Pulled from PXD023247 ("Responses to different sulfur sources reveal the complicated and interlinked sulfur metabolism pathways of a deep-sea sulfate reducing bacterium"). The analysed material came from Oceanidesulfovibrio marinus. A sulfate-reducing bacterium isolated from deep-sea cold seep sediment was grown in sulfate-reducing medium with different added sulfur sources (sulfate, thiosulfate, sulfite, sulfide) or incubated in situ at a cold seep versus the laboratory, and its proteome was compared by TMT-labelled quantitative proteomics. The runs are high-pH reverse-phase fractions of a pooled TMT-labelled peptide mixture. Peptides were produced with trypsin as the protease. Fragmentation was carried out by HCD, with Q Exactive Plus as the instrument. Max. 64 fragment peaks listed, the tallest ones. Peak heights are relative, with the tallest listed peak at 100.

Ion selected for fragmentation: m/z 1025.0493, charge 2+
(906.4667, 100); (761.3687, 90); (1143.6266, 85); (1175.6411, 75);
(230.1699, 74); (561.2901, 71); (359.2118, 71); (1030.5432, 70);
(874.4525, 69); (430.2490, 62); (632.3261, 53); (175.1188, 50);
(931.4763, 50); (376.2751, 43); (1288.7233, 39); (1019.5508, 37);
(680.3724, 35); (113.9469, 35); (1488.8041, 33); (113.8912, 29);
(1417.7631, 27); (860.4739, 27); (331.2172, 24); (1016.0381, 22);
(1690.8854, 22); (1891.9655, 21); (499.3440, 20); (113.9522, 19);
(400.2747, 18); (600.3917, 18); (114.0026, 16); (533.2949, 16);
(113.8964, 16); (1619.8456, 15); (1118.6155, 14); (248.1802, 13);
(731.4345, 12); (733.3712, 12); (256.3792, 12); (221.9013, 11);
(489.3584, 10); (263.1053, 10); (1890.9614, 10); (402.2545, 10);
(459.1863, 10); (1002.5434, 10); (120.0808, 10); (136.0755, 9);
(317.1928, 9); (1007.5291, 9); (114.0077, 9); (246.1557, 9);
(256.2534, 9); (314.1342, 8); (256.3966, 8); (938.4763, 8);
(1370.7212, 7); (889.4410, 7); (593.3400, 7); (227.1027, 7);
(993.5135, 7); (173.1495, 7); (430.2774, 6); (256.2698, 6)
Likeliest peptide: [TMT6plex]-EAMAELGVIPESYLAAR
Assignment confidence: 0.99
Modified residues: a TMT 6/10/11-plex tag on the N-terminus
Error: +1.2 ppm
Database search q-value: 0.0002
Residues whose order the peaks leave open: P10-E11
Annotated peaks: 136.0755 is immonium Y, 175.1188 is y1, 227.1027 is internal-PE, 230.1699 is cleaved tag, 246.1557 is y2, 314.1342 is internal-PES, 317.1928 is y3, 331.2172 is a1, 359.2118 is b1, 402.2545 is a2, 430.2490 is b2, 430.2774 is y4, 533.2949 is a3, 561.2901 is b3, 593.3400 is y5, 632.3261 is b4, 680.3724 is y6, 733.3712 is a5, 761.3687 is b5, 874.4525 is b6, 889.4410 is y8-NH3, 906.4667 is y8, 931.4763 is b7, 1002.5434 is a8, 1016.0381 is p-H2O++, 1019.5508 is y9, 1030.5432 is b8, 1118.6155 is y10, 1143.6266 is b9, 1175.6411 is y11, 1288.7233 is y12, 1417.7631 is y13, 1488.8041 is y14, 1690.8854 is y16